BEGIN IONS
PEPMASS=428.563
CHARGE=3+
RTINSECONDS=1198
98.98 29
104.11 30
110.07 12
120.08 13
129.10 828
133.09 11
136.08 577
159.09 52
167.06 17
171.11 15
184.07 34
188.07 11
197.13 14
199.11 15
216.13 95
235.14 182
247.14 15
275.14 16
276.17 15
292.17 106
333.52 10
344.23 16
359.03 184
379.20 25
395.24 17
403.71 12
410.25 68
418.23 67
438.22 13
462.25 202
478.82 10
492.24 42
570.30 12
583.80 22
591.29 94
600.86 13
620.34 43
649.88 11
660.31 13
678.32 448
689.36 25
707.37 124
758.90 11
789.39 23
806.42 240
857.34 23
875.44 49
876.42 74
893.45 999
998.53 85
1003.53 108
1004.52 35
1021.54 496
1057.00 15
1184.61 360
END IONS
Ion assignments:
y3 +TRW 462.25
y4 +E 591.29
y5 +S 678.32
y6 +K 806.42
y6++ 403.71
y7 +S 893.45
y8 +K 1021.54
y9 +Y 1184.61
y5-H2O 660.31
y6-NH3 789.39
y7-H2O 875.44
y7-NH3 876.42
y7-H2O++ 438.22
y8-H2O 1003.53
y8-NH3 1004.52
y9-H2O++ 583.80
a2 235.14
KS internal 216.13
YK internal 292.17
KSK internal 344.23
YKS internal 379.20
Y immonium 136.08
W immonium 159.09
Likeliest peptide: VYKSKSETRW
Posterior probability: 99%
Formula: C58H90N16O17 | Calculated mass: 1282.6670 Da | Bonds covered: 7 of 9 | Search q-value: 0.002 | Source protein: Protein PRRC2C (PRRC2C, Q9Y520) | Position in protein: 984-993

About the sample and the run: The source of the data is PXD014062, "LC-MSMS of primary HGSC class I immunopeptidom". Sample organism: Homo sapiens. Experimental condition: material: ovarian tumor tissue; clinical group: high-grade serous ovarian carcinoma; extract: MHC class I immunoprecipitated peptides (W6/32). No protease was used to prepare these peptides. Spectrometer: Q Exactive HF.